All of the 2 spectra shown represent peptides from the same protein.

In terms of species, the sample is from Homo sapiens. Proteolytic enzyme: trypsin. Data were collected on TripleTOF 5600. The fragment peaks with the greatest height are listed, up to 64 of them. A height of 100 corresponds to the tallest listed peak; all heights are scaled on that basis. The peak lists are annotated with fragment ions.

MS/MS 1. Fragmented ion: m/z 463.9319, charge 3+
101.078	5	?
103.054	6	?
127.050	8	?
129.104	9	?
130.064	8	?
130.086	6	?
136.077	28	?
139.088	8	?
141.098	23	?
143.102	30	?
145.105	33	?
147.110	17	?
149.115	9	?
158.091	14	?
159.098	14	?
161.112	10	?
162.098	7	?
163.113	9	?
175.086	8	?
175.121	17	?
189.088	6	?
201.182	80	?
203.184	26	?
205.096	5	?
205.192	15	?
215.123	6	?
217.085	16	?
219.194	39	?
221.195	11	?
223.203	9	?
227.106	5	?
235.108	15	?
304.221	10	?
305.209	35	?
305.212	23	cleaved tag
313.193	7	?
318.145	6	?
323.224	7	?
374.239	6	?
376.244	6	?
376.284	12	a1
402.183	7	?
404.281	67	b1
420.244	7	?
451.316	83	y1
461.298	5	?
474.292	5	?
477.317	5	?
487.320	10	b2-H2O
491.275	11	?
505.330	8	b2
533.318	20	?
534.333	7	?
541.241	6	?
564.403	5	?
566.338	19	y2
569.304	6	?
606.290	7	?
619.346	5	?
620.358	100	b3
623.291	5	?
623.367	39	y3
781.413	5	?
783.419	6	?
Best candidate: [iTRAQ8plex]-VTDFGDK[iTRAQ8plex], probability 0.99

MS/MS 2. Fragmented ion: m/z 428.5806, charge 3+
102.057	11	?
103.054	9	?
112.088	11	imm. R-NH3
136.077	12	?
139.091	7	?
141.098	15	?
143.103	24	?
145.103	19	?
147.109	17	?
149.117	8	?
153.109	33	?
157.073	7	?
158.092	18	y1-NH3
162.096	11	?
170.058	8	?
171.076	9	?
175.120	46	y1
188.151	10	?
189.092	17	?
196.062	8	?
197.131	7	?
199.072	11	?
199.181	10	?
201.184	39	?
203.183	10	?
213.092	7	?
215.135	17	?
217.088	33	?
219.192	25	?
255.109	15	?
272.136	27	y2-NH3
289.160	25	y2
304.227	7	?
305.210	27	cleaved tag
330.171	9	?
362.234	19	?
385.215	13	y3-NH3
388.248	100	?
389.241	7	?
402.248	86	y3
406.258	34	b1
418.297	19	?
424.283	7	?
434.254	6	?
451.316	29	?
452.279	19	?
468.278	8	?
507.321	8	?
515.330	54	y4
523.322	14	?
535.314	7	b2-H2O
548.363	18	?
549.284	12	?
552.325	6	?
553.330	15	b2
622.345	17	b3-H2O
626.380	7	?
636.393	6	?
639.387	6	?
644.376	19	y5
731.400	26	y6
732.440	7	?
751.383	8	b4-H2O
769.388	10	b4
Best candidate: [iTRAQ8plex]-TFSEILNR, probability 0.99

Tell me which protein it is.
Cytoplasmic dynein 1 heavy chain 1 (DYNC1H1, Q14204).